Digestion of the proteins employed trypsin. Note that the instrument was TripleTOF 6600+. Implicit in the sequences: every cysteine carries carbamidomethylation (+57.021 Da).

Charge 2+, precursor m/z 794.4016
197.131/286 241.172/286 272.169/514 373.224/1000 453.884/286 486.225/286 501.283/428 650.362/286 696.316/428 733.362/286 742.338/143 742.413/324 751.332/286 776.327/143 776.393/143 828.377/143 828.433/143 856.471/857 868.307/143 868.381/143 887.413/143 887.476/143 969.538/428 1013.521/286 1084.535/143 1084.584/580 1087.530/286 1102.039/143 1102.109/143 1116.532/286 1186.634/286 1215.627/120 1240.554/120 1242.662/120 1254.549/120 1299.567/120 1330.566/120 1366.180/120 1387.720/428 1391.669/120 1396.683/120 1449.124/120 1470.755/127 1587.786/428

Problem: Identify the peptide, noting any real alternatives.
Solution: SISDTDLNQLQTPR
Match confidence: 0.99

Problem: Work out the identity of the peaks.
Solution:
272.169: y2 +PR
373.224: y3 +T
501.283: y4 +Q
742.413: y6 +QL
856.471: y7 +N
969.538: y8 +L
1084.584: y9 +D
1087.530: b10
486.225: b5-H2O
828.377: b8-H2O
1396.683: b13-NH3

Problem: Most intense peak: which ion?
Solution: The ion y3 gives the peak at m/z 373.224; it corresponds to the last 3 residues (TPR), charge 1+.

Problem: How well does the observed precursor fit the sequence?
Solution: The error is -0.9 ppm relative to the theoretical m/z of 794.4023.

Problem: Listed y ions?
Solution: y2, y3, y4, y6, y7, y8 and y9.

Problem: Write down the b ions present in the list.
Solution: b10.